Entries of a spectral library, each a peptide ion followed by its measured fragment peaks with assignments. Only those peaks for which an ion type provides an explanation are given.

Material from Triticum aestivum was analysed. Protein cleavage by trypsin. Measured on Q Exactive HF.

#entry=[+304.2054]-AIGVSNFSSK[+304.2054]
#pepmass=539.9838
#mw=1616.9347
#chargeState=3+
       m/z       相対強度         帰属
--------------------------------
   129.102       0.14 internal GV-CO
   157.096       0.08 internal GV
   202.081       0.14 internal SN
   207.112       0.05 internal FS-CO
   217.097       0.03 internal FS-H2O
   234.123       0.07 internal NF-CO
   235.107       0.04 internal FS
   262.118       0.03 internal NF
   269.677       0.04       y2++
   305.209       0.25    tag ion
   348.252       0.07         a1
   376.246       0.74         b1
   451.314       0.63         y1
   461.335       0.07         a2
   489.330       0.44         b2
   520.335       0.03     y2-H2O
   538.346       0.58         y2
   546.351       1.00         b3
   617.425       0.12         a4
   625.377       0.62         y3
   645.419       0.41         b4
   714.441       0.19     b5-H2O
   732.451       0.16         b5
   772.446       0.13         y4
   818.497       0.05         a6
   828.481       0.08     b6-H2O
   846.493       0.47         b6
   956.496       0.04     y6-NH3
$$$$
Est. probability: 0.99

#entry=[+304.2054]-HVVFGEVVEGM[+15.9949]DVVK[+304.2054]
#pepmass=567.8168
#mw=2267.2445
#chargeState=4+
       m/z       相対強度         帰属
--------------------------------
   102.055       0.18 E immonium
   110.071       0.36 H immonium
   171.149       0.08 internal VV-CO
   187.071       0.07 internal GE
   199.144       0.06 internal VV
   205.064       0.12 internal GM[+15.9949]
   221.638       0.21       b1++
   229.118       0.07 internal EV
   263.069       0.13 internal M[+15.9949]D
   271.172       0.27       b2++
   275.695       0.06       y2++
   286.139       0.13 internal GEV
   305.209       0.20    tag ion
   320.091       0.22 internal GM[+15.9949]D
   320.707       0.25       b3++
   334.139       0.09 internal FGE
   394.240       0.10       b4++
   414.271       0.05         a1
   422.751       0.21       b5++
   433.207       0.10 internal VFGE
   442.268       0.42         b1
   449.133       0.05 internal EGM[+15.9949]D
   451.314       0.90         y1
   487.272       1.00       b6++
   536.806       0.63       b7++
   541.335       0.27         b2
   550.383       0.92         y2
   586.341       0.11       b8++
   640.404       0.31         b3
   649.448       0.05         y3
   679.367       0.06      b10++
   732.885       0.05  y11-NH3++
   764.477       0.09         y4
   787.470       0.12         b4
   945.540       0.06         a6
   973.534       0.44         b6
  1072.606       0.25         b7
  1171.678       0.08         b8
$$$$
Est. probability: 0.99

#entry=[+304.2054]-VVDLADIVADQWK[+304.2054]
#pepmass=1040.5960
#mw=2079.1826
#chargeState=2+
       m/z       相対強度         帰属
--------------------------------
   159.091       0.15 W immonium
   305.211       0.20    tag ion
   315.142       0.07 internal QW
   376.282       0.17         a1
   404.278       1.00         b1
   415.178       0.08 internal DLAD
   451.314       0.45         y1
   503.345       0.29         b2
   618.371       0.93         b3
   637.393       0.29         y2
   703.457       0.08         a4
   731.454       0.27         b4
   748.426       0.20     y3-NH3
   765.448       0.42         y3
   802.490       0.35         b5
   880.477       0.38         y4
   917.521       0.94         b6
   951.520       0.15         y5
  1002.598       0.10         a7
  1030.600       0.28         b7
  1032.575       0.09     y6-H2O
  1050.578       0.11         y6
  1129.667       0.30         b8
  1163.660       0.15         y7
  1200.714       0.16         b9
  1315.736       0.21        b10
  1462.807       0.09        y10
$$$$
Est. probability: 0.99

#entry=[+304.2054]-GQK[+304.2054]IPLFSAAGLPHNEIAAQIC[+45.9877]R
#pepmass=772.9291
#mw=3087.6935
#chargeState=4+
       m/z       相対強度         帰属
--------------------------------
   110.071       0.32 H immonium
   175.118       0.47         y1
   305.211       0.17    tag ion
   349.160       0.13 internal PHN
   437.199       0.09         y3
   461.797       0.87       b3++
   478.204       0.18 internal PHNE
   490.289       0.18         b2
   518.340       1.00       b4++
   566.864       0.14       b5++
   600.784       0.23      y10++
   623.408       0.37       b6++
   636.292       0.12         y5
   649.308       0.34      y11++
   696.939       0.22       b7++
   707.330       0.51         y6
   731.457       0.28   b8-H2O++
   740.457       0.20       b8++
   757.098       0.11     b16+++
   757.430       0.20 b16+++ isotope
   766.970       0.15   b9-H2O++
   775.976       0.17       b9++
   811.492       0.24      b10++
   840.010       0.64      b11++
   840.505       0.83 b11++ isotope
   896.542       0.23      b12++
   922.445       0.14      y17++
   931.444       0.09     y8-H2O
   949.453       0.38         y8
  1027.519       0.11      y19++
  1035.664       0.22         b4
  1063.498       0.83         y9
  1200.554       0.16        y10
  1297.615       0.81        y11
$$$$
Est. probability: 0.99

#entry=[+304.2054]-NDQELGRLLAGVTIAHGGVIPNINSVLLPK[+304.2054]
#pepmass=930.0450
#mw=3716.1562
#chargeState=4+
       m/z       相対強度         帰属
--------------------------------
   101.071       0.03 Q immonium
   110.071       0.24 H immonium
   184.109       0.03 internal PN-CO
   212.103       0.18 internal PN
   252.108       0.05 internal HGG
   274.688       0.04       y2++
   301.150       0.03 internal NSV
   305.209       0.05    tag ion
   325.186       0.07 internal IPN
   439.229       0.07 internal PNIN
   451.313       0.20         y1
   526.262       0.08 internal PNINS
   530.357       0.03     y2-H2O
   534.278       0.10         b2
   548.367       1.00         y2
   559.299       0.04       b7++
   607.319       0.05   b8-NH3++
   661.448       0.18         y3
   665.041       0.05     b16+++
   672.378       0.05       b9++
   684.048       0.07     b17+++
   699.930       0.03      y10++
   703.056       0.32     b18+++
   707.899       0.04      b10++
   736.077       0.29     b19+++
   773.773       0.19     b20+++
   774.533       0.14         y4
   785.941       0.06      b12++
   791.377       0.03         b4
   827.462       0.08  b13-H2O++
   836.468       0.13      b13++
   844.136       0.09     b22+++
   873.596       0.04         y5
   881.829       0.04     b23+++
   884.001       0.07  b14-H2O++
   893.008       0.10      b14++
   919.507       0.03  b15-H2O++
   948.854       0.04     b25+++
   949.188       0.09 b25+++ isotope
   960.632       0.05         y6
   997.057       0.07      b16++
  1054.077       0.14      b18++
  1074.670       0.06         y7
  1089.607       0.09     b29+++
  1103.611       0.17      b19++
  1160.155       0.22      b20++
  1265.696       0.03      b22++
  1398.855       0.07        y10
$$$$
Est. probability: 0.99